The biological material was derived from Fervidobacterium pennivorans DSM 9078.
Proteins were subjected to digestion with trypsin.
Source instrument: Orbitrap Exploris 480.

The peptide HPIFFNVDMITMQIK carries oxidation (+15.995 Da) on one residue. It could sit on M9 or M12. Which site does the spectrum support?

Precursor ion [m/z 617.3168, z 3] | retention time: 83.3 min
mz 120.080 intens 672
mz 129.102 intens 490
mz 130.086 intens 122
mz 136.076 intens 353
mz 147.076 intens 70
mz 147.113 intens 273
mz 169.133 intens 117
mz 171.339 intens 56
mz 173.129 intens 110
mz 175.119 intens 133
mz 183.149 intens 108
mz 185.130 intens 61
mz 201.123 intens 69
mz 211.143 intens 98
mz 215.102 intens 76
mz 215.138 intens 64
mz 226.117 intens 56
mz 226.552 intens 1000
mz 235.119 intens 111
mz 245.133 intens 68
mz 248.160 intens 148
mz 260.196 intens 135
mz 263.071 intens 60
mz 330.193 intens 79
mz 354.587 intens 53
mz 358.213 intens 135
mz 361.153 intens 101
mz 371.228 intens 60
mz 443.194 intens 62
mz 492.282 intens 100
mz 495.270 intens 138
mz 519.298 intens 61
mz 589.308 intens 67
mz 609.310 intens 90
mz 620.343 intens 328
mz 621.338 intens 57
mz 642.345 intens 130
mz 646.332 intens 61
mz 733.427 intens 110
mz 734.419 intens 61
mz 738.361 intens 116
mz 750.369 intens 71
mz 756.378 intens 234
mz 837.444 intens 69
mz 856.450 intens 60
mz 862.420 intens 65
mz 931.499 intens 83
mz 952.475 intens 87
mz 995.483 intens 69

HPIFFNVDM[Oxidation]ITMQIK, modified at M9. Localization to M9 is in line with y4 at 519.298, y5 at 620.343 and y6 at 733.427; localization to M12 is not.

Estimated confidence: 0.99
Peaks accounted for:
| m/z | ion |
|---|---|
| 147.113 | y1 |
| 260.196 | y2 |
| 519.298 | y4 |
| 620.343 | y5 |
| 733.427 | y6 |
| 995.483 | y8 |
| 235.119 | b2 |
| 495.270 | b4 |
| 642.345 | b5 |
| 756.378 | b6 |
| 129.102 | y1-18 |
| 130.086 | y1-17 |
| 371.228 | y3-17 |
| 358.213 | y6-18^2+ |
| 330.193 | b3-18 |
| 837.444 | b7-18 |
| 952.475 | b8-18 |
| 183.149 | internal PI-28 |
| 211.143 | internal PI |
| 215.102 | internal VD |
| 215.138 | internal IT |
| 263.071 | internal DM[Oxidation] |
| 361.153 | internal TMQ |
| 120.080 | immonium F |